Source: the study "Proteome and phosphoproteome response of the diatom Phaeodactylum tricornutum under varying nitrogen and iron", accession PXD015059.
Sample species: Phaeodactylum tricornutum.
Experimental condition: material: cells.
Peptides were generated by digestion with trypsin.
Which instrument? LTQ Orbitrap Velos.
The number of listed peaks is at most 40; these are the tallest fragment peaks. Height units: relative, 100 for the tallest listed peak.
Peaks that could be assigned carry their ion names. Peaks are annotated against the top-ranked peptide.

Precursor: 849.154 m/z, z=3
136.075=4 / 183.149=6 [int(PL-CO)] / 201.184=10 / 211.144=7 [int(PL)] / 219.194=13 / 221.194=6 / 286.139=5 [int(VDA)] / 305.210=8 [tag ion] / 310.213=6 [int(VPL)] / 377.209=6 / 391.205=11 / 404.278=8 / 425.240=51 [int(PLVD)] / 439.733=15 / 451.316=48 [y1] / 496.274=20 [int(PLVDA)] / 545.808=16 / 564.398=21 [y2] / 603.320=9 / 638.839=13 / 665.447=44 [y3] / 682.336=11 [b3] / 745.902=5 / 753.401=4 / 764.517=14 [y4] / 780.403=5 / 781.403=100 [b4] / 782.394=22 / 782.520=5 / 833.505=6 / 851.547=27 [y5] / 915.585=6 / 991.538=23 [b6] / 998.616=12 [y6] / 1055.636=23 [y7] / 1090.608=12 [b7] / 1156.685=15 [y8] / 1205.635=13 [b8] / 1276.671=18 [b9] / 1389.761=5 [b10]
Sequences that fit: {"(itraq8)-TM(ox)EVPLVDALTGFSVTLK(itraq8)": 0.99}
Mods: an iTRAQ 8-plex tag on the N-terminus, oxidation on M2 and an iTRAQ 8-plex tag on K18
Monoisotopic mass: 2544.4334 Da
Protein match: J domain-containing protein (PHATRDRAFT_18036, B7FRV0)
Protein positions: 295-312
Order taken from the database: T1-E3, P5-L6